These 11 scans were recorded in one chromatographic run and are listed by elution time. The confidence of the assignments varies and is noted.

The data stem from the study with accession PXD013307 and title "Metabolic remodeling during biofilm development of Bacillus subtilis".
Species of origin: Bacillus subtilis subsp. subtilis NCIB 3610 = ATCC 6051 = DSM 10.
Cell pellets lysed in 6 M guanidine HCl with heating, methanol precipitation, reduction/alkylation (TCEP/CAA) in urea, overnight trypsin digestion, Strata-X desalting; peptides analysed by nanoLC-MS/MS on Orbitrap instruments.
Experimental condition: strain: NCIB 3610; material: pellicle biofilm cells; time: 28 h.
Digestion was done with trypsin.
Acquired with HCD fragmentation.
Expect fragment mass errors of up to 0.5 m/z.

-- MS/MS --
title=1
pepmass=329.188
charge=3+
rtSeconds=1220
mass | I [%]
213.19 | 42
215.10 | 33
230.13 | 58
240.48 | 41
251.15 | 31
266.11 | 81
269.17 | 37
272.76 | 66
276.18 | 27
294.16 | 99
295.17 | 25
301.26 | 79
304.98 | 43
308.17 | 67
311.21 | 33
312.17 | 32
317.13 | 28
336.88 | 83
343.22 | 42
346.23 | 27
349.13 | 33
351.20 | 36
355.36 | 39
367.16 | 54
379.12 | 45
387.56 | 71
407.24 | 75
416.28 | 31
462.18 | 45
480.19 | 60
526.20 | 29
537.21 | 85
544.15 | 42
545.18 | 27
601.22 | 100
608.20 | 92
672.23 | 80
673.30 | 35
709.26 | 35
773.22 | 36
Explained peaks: 294.16 y2 +M(ox)K, 407.24 y3 +I, 544.15 y4 +H, 272.76 y4^2, 601.22 y5 +G, 301.26 y5^2, 672.23 y6 +A, 336.88 y6^2, 773.22 y7 +T, 387.56 y7^2, 213.19 b2 +VL, 276.18 y2-H2O, 673.30 y6 M+1
First choice: VLTAGHIM(ox)K - 99%

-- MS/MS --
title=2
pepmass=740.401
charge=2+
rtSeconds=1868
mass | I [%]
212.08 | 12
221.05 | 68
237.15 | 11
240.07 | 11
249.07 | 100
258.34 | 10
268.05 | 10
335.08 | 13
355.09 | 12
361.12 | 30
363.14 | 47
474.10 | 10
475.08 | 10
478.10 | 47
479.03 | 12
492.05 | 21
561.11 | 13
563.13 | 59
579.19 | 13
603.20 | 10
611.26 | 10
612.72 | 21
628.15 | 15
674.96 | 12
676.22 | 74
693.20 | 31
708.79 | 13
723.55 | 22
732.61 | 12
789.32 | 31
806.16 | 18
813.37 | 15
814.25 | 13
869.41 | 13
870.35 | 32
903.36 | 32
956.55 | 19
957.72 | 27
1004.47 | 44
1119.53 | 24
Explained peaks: 474.10 y5, 869.41 y9, 956.55 y10 +S, 612.72 y13^2 +PGI, 611.26 b7, 240.07 b3-NH3
First choice: AANPGISPNALQAGAK - 90%

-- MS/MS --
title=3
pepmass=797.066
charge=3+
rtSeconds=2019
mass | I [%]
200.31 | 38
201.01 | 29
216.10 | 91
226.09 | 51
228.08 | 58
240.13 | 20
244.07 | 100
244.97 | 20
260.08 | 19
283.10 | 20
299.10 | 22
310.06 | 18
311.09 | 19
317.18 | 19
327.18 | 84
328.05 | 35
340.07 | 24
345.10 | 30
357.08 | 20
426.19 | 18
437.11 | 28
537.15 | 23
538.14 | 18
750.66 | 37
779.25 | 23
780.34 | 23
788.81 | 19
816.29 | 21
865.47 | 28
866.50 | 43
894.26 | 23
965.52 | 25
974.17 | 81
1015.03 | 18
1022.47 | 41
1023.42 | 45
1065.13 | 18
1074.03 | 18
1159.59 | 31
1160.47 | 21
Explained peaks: 437.11 y3 +YVR, 340.07 y5^2 +LE, 780.34 y6 +T, 1022.47 y8 +QN, 1159.59 y9 +H, 1023.42 y17^2, 1074.03 y18^2 +T, 244.07 b2 +NE, 345.10 b3 +T, 226.09 b2-H2O, 327.18 b3-H2O, 426.19 b4-H2O, 216.10 a2, 317.18 a3, 1160.47 y9 M+1
First choice: NETVTNTIQQTHQNTLEYVR - 90%

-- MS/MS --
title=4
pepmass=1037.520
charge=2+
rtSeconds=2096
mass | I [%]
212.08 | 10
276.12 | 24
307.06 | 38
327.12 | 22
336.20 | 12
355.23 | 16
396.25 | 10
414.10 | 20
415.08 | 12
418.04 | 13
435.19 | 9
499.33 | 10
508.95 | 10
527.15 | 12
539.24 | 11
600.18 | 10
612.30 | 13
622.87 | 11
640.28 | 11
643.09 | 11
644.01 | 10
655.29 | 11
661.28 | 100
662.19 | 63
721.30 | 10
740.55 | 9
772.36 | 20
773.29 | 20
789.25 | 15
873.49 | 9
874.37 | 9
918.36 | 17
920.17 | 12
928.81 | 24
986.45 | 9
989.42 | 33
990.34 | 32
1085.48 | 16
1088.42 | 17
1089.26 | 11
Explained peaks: 307.06 y2 +C(cam)K, 435.19 y3 +Q, 661.28 y5 +PE, 789.25 y6 +Q, 918.36 y7 +E, 989.42 y8 +A, 1088.42 y9 +V, 873.49 b8, 986.45 b9 +L, 1085.48 b10 +V, 418.04 y3-NH3, 655.29 b6-H2O, 1089.26 y9 M+1
First choice: AFKPNDSILVAEQPEQC(cam)K - 99%

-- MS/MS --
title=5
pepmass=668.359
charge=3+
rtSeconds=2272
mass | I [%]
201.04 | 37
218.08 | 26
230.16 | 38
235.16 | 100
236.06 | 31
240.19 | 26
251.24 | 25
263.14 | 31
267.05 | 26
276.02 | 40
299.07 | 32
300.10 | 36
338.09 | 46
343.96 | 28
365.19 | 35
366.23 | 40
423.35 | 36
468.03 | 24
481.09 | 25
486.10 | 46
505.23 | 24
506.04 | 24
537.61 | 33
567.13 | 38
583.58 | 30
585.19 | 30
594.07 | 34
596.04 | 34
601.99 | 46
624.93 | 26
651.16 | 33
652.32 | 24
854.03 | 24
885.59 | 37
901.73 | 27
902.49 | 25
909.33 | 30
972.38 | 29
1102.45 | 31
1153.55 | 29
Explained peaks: 505.23 y4, 901.73 y16^2, 601.99 y16^3, 201.04 b2 +VT, 486.10 b10^2, 624.93 b12^2 +YN
First choice: VTPPSTVFAAYNHLETKK - 60%

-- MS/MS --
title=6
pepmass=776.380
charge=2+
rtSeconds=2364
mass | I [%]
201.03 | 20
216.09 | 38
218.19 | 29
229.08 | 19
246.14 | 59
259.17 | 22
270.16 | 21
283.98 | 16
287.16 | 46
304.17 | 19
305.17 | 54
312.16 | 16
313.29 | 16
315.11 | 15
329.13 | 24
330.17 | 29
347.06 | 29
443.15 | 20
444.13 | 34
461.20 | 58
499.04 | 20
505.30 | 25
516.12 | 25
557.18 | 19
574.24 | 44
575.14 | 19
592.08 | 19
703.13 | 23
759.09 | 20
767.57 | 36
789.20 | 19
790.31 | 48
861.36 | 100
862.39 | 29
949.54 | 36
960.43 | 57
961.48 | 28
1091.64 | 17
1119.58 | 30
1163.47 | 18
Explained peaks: 218.19 y2 +AK, 305.17 y3 +S, 574.24 y6 +LGV, 703.13 y7 +E, 790.31 y8 +S, 861.36 y9 +A, 960.43 y10 +V, 1091.64 y11 +M, 246.14 b2 +MN, 347.06 b3 +T, 592.08 b5 +NM, 201.03 y2-NH3, 557.18 y6-NH3, 229.08 b2-NH3, 329.13 b3-H2O, 330.17 b3-NH3, 443.15 b4-H2O or y5-H2O, 444.13 b4-NH3 or y5-NH3, 461.20 y5 or b4, 767.57 precursor-H2O^2, 862.39 y9 M+1, 961.48 y10 M+1
First choice: MNTNMVASELGVSAK - 99%

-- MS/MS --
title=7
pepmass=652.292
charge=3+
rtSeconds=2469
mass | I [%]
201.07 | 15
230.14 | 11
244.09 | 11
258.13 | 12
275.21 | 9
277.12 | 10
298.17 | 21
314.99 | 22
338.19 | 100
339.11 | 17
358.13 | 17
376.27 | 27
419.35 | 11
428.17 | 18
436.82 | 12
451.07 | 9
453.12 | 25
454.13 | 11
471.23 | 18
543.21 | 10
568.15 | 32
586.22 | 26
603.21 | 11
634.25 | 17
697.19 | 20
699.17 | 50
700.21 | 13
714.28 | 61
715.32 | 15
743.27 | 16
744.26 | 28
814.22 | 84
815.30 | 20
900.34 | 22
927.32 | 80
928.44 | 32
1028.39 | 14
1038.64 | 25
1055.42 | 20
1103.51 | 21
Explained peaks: 338.19 y2 +YR, 453.12 y3 +D, 568.15 y4 +D, 699.17 y5 +M, 814.22 y6 +D, 927.32 y7 +L, 1055.42 y8 +Q, 358.13 b3 +KND, 471.23 b4 +I, 586.22 b5 +D, 714.28 b6 +Q, 900.34 b7 +W, 451.07 b7^2, 1028.39 b8 +Q, 697.19 b6-NH3, 700.21 y5 M+1, 715.32 b6 M+1, 815.30 y6 M+1, 928.44 y7 M+1
First choice: KNDIDQWQLDMDDYR - 99%

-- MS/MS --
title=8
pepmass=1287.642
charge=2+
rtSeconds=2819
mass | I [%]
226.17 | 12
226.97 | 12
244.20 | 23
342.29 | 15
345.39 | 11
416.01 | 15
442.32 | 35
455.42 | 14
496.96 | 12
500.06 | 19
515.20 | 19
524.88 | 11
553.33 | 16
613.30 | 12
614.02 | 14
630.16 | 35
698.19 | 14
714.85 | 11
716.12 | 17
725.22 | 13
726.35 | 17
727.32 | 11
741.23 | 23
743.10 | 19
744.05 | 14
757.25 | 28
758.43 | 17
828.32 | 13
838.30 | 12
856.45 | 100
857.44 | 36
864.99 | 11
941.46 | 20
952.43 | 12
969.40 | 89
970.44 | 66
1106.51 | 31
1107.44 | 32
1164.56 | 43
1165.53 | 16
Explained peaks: 345.39 y3 +TPK, 442.32 y4 +P, 757.25 y6 +WE, 1106.51 y9 +PHD, 416.01 b4, 515.20 b5 +V, 630.16 b6 +D, 743.10 b7 +L, 856.45 b8 +L, 969.40 b9 +I, 553.33 y5-H2O, 226.97 b2-NH3, 613.30 b6-NH3, 725.22 b7-H2O, 726.35 b7-NH3, 838.30 b8-H2O, 952.43 b9-NH3, 828.32 a8, 941.46 a9, 226.17 b2-H2O or y2-H2O, 244.20 y2 or b2, 758.43 y6 M+1, 857.44 b8 M+1, 970.44 b9 M+1
First choice: DKGDVDLLIPSSVEPHDWEPTPK - 99%

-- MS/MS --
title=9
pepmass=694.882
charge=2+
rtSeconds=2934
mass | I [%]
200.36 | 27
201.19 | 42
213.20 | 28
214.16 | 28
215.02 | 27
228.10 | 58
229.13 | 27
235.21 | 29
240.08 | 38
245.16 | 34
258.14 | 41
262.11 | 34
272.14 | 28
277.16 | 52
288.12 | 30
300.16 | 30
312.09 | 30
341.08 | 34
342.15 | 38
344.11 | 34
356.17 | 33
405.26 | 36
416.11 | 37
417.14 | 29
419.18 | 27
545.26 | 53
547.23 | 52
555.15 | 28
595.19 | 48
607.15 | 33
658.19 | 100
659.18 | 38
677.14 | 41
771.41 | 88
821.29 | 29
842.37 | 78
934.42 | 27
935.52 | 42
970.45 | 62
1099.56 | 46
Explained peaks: 288.12 y2 +LR, 416.11 y3 +Q, 545.26 y4 +E, 658.19 y5 +I, 771.41 y6 +I, 842.37 y7 +A, 970.45 y8 +Q, 1099.56 y9 +E, 419.18 b4, 547.23 b5 +Q, 272.14 b3-H2O, 262.11 a3, 659.18 y5 M+1
First choice: AAFEQAIIEQLR - 99%

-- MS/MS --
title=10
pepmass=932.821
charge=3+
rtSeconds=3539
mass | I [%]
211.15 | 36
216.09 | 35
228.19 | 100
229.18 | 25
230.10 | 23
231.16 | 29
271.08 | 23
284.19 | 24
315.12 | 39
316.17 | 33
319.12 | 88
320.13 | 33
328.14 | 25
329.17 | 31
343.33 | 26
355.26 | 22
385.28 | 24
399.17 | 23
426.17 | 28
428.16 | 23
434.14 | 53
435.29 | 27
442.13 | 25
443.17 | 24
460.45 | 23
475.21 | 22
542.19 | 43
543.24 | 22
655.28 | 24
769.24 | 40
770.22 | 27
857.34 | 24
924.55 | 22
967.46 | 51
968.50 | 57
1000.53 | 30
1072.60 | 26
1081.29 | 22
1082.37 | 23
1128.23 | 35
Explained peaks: 1128.23 y19^2, 542.19 b5, 655.28 b6 +L, 328.14 b6^2
First choice: IDLVTLDYKDNYDQIEQVLKSAGR - 45%

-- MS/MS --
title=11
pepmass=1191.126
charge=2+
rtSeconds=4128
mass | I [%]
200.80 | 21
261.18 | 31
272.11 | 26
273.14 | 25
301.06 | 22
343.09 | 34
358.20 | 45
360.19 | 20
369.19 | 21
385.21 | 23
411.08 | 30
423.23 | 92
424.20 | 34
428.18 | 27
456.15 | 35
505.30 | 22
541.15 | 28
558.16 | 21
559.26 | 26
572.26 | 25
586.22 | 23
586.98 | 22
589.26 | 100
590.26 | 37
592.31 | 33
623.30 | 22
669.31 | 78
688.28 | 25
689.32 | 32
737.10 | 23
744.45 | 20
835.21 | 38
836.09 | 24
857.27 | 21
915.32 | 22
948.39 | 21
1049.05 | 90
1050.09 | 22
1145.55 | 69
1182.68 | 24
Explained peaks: 623.30 y5, 669.31 y12^2, 423.23 b3 +WVH, 586.22 b4 +Y, 857.27 b7 +GLT, 558.16 a4, 424.20 b3 M+1
First choice: WVHYGLTSTDVVDTALSYLLK - 90%